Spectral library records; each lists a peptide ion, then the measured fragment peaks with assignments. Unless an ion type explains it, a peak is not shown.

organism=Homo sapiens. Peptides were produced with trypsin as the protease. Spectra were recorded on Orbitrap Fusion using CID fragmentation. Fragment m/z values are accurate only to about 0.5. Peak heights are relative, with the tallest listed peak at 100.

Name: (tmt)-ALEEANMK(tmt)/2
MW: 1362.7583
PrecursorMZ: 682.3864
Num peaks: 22
273.3 22 a1+
301.3 55 b1+
376.3 51 y1+
386.3 15 a2+
414.3 40 b2+
507.3 40 y2+
515.4 18 a3+
543.5 100 b3+
604.3 25 y3-NH3+
621.4 47 y3+
622.5 9 y3+ isotope
672.3 70 b4+
692.3 74 y4+
693.4 11 y4+ isotope
715.5 7 a5+
743.5 38 b5+
803.3 14 y5-H2O+
821.5 97 y5+
857.5 64 b6+
950.5 81 y6+
988.7 43 b7+
1063.6 82 y7+
How sure: very strong, 99%

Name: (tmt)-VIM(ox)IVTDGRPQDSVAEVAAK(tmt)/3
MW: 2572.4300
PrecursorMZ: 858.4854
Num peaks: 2
376.3 10 y1+
779.2 100 y13++
How sure: very strong, 99%

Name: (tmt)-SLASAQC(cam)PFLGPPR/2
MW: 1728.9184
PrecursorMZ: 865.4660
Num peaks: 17
317.2 35 b1+
426.3 34 y4+
430.3 53 b2+
501.4 48 b3+
588.4 43 b4+
659.3 39 b5+
766.5 21 y7-NH3+
783.6 100 y7+
787.4 82 b6+
943.4 70 y8+
947.4 61 b7+
1191.3 37 b9+
1229.4 94 y11+
1300.5 76 y12+
1304.6 45 b10+
1361.6 46 b11+
1413.7 51 y13+
How sure: very strong, 99%

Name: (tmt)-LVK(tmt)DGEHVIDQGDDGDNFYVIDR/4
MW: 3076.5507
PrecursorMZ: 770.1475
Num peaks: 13
457.9 38 b4++
502.4 31 y4+
551.1 33 b6++
619.6 62 b7++
665.3 49 y5+
668.9 55 b8++
693.3 18 y12++
725.6 100 b9++
783.0 48 b10++
805.2 80 b18+++
812.3 19 y6+
815.1 20 y14++
926.4 25 y7+
How sure: very strong, 99%

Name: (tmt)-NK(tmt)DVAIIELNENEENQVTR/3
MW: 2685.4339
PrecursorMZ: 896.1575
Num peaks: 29
409.0 32 b3++
458.4 15 b4++
493.8 33 b5++
550.4 58 b6++
607.0 36 b7++
617.4 8 y5+
671.5 100 b8++
728.1 42 b9++
746.3 11 y6+
785.1 37 b10++
849.4 33 b11++
875.2 12 y7+
958.4 7 a5+
970.9 17 b13++
989.2 19 y8+
990.2 9 y8+ isotope
1035.6 15 b14++
1092.6 10 b15++
1099.4 9 b6+
1118.2 16 y9+
1156.5 12 b16++
1205.8 8 b17++
1232.3 25 y10+
1233.3 11 y10+ isotope
1256.7 15 b18++
1345.5 12 y11+
1346.6 9 y11+ isotope
1474.6 11 y12+
1475.6 8 y12+ isotope
How sure: strong, 90%

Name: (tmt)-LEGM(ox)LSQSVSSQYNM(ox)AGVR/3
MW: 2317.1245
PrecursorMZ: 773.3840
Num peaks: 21
331.2 22 y3+
402.3 26 y4+
521.4 19 y9++
564.9 23 y10++
639.6 79 b10++
663.3 68 y6+
664.3 33 y6+ isotope
676.2 37 b4+
747.0 69 b12++
789.3 30 b5+
826.3 95 y7+
827.2 49 y7+ isotope
828.4 98 b13++
876.3 27 b6+
959.2 100 b15++
994.4 32 b16++
1022.9 20 b17++
1041.2 26 y9+
1128.2 55 y10+
1129.2 46 y10+ isotope
1190.3 26 b9+
How sure: very strong, 99%